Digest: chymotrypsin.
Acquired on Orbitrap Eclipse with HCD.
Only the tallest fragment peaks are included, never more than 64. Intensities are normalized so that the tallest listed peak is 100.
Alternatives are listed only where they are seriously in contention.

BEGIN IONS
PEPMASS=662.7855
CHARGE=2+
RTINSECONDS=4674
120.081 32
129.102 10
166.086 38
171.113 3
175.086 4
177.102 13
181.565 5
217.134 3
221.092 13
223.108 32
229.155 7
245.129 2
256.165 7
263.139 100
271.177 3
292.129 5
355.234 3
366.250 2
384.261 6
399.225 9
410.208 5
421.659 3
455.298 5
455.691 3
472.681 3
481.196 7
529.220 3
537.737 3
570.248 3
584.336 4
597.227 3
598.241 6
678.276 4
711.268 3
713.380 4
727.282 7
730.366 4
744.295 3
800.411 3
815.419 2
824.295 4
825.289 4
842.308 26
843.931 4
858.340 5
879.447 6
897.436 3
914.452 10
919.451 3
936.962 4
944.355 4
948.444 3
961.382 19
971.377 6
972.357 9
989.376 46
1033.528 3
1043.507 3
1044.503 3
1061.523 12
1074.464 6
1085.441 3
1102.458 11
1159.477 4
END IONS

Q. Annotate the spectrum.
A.
m/z 166.086: y1 +F
m/z 223.108: y2 +G
m/z 598.241: b5
m/z 727.282: b6 +E
m/z 842.308: b7 +D
m/z 421.659: b7 2+
m/z 989.376: b8 +F
m/z 1102.458: b9 +I
m/z 1159.477: b10 +G
m/z 824.295: b7-H2O
m/z 825.289: b7-NH3
m/z 972.357: b8-NH3
m/z 1085.441: b9-NH3
m/z 570.248: a5
m/z 961.382: a8
m/z 1074.464: a9
m/z 171.113: IG internal
m/z 120.081: F immonium

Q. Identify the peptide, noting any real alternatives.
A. MNTNHEDFIGF
Probability correct: 0.98